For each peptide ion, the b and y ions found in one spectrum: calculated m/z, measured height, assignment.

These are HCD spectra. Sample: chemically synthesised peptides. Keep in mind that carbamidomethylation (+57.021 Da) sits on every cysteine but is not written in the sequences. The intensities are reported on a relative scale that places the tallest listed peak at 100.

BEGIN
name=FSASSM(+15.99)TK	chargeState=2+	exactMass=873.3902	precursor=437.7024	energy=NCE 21
idx,m/e,intensity,assignment
1,147.113,12,y1
2,235.108,40,b2
3,320.652,3,y6++
4,482.228,9,y4
5,569.260,34,y5
6,640.297,100,y6
7,727.329,50,y7
END

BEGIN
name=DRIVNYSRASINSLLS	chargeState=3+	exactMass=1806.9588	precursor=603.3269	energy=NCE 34
idx,m/e,intensity,assignment
1,106.050,11,y1
2,219.134,21,y2
3,272.135,1,b2
4,299.669,1,b5++
5,332.218,2,y3
6,381.201,1,b6++
7,480.777,1,y9++
8,484.288,2,b4
9,502.767,2,b8++
10,524.293,1,y10++
11,538.286,1,b9++
12,581.802,7,b10++
13,598.331,2,b5
14,638.344,17,b11++
15,695.365,31,b12++
16,738.881,100,b13++
17,761.394,2,b6
18,795.423,73,b14++
19,851.965,6,b15++
END

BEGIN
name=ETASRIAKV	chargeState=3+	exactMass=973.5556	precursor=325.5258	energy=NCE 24
idx,m/e,intensity,assignment
1,118.086,8,y1
2,231.098,1,b2
3,246.181,5,y2
4,293.705,7,y5++
5,317.218,5,y3
6,337.221,74,y6++
7,372.740,100,y7++
8,423.264,15,y8++
9,429.246,7,b8++
10,430.302,2,y4
11,673.436,3,y6
END

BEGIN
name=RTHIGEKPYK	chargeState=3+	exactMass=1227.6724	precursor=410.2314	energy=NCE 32
idx,m/e,intensity,assignment
1,147.113,39,y1
2,198.111,15,b3++
3,310.176,15,y2
4,347.685,8,b6++
5,395.215,100,b3
6,407.229,51,y3
7,460.259,11,b8++
8,535.324,8,y4
9,694.363,15,b6
10,721.388,25,y6
11,822.458,7,b7
END

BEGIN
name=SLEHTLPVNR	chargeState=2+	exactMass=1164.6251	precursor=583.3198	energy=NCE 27
idx,m/e,intensity,assignment
1,175.119,9,y1
2,201.123,20,b2
3,289.162,3,y2
4,330.166,5,b3
5,388.230,2,y3
6,389.708,1,b7++
7,418.741,100,y7++
8,467.225,29,b4
9,483.262,52,y8++
10,485.283,83,y4
11,496.264,1,b9++
12,539.804,8,y9++
13,568.273,29,b5
14,598.367,46,y5
15,681.357,21,b6
16,699.415,72,y6
17,778.409,1,b7
18,836.474,22,y7
19,877.478,2,b8
20,965.516,10,y8
21,991.521,2,b9
END

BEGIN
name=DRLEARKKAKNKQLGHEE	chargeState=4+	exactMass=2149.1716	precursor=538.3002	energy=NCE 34
idx,m/e,intensity,assignment
1,148.060,26,y1
2,414.162,12,y3
3,471.183,13,y4
4,480.292,42,b12+++
5,514.262,23,b4
6,522.978,35,b13+++
7,546.313,31,y14+++
8,560.672,16,b14+++
9,584.267,19,y5
10,598.865,18,b10++
11,625.366,100,b16+++
12,655.886,10,b11++
13,668.380,18,b17+++
END

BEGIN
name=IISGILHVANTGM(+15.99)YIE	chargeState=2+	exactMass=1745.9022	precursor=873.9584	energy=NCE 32
idx,m/e,intensity,assignment
1,148.060,13,y1
2,227.175,52,b2
3,261.145,49,y2
4,314.207,9,b3
5,371.229,28,b4
6,484.313,22,b5
7,560.330,4,b11++
8,588.840,37,b12++
9,597.397,10,b6
10,662.358,40,b13++
11,729.312,3,y6
12,734.456,46,b7
13,743.890,4,b14++
14,833.524,65,b8
15,904.561,49,b9
16,1018.604,41,b10
17,1119.652,17,b11
18,1150.520,4,y10
19,1176.674,55,b12
20,1263.604,6,y11
21,1323.709,100,b13
22,1433.709,3,y13
23,1486.772,41,b14
24,1520.741,13,y14
END

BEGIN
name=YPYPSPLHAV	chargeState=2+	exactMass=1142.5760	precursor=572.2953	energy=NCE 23
idx,m/e,intensity,assignment
1,118.086,2,y1
2,189.123,8,y2
3,261.123,46,b2
4,326.182,9,y3
5,360.706,9,y7++
6,424.187,45,b3
7,442.237,46,y8++
8,478.237,54,b8++
9,490.764,48,y9++
10,513.756,55,b9++
11,521.239,2,b4
12,536.319,11,y5
13,608.271,2,b5
14,623.351,8,y6
15,720.404,100,y7
16,818.408,17,b7
17,883.467,39,y8
18,955.467,8,b8
19,980.520,4,y9
END

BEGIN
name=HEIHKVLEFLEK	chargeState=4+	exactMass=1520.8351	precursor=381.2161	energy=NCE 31
idx,m/e,intensity,assignment
1,147.113,97,y1
2,259.130,13,b4++
3,267.109,57,b2
4,268.658,10,y4++
5,276.155,94,y2
6,323.177,54,b5++
7,329.519,10,b8+++
8,372.711,48,b6++
9,378.542,4,b9+++
10,380.193,35,b3
11,389.239,100,y3
12,429.253,24,b7++
13,462.266,4,y11+++
14,493.775,48,b8++
15,517.252,46,b4
16,536.308,52,y4
17,567.309,20,b9++
18,645.347,11,b5
19,665.350,7,y5
20,744.415,4,b6
END

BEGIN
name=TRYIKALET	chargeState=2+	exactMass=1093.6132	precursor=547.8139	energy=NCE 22
idx,m/e,intensity,assignment
1,120.066,3,y1
2,249.108,17,y2
3,258.156,3,b2
4,362.192,6,y3
5,423.763,19,b7++
6,488.285,100,b8++
7,497.290,20,y8++
8,534.303,25,b4
9,561.324,4,y5
10,662.398,21,b5
11,733.436,16,b6
12,837.472,4,y7
13,846.520,35,b7
END

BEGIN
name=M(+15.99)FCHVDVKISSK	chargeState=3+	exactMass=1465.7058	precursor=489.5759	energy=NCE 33
idx,m/e,intensity,assignment
1,147.113,67,y1
2,234.145,21,y2
3,281.682,12,y5++
4,295.111,5,b2
5,296.604,2,b4++
6,321.177,44,y3
7,331.216,100,y6++
8,388.729,6,y7++
9,403.652,3,b6++
10,434.261,84,y4
11,438.263,10,y8++
12,455.142,10,b3
13,506.793,29,y9++
14,562.356,36,y5
15,573.775,2,b9++
16,586.808,35,y10++
17,592.201,7,b4
18,660.342,19,y11++
19,661.424,14,y6
20,691.269,3,b5
21,776.451,25,y7
22,806.296,28,b6
23,875.520,9,y8
24,905.364,5,b7
25,1012.579,4,y9
END

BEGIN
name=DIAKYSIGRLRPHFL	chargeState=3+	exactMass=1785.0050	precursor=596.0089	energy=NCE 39
idx,m/e,intensity,assignment
1,132.102,15,y1
2,229.118,32,b2
3,279.170,6,y2
4,300.155,3,b3
5,416.229,4,y3
6,498.299,6,y8++
7,513.282,10,y4
8,554.841,3,y9++
9,598.357,21,y10++
10,669.383,4,y5
11,679.888,66,y11++
12,743.936,38,y12++
13,754.428,2,b13++
14,779.454,100,y13++
15,782.467,5,y6
END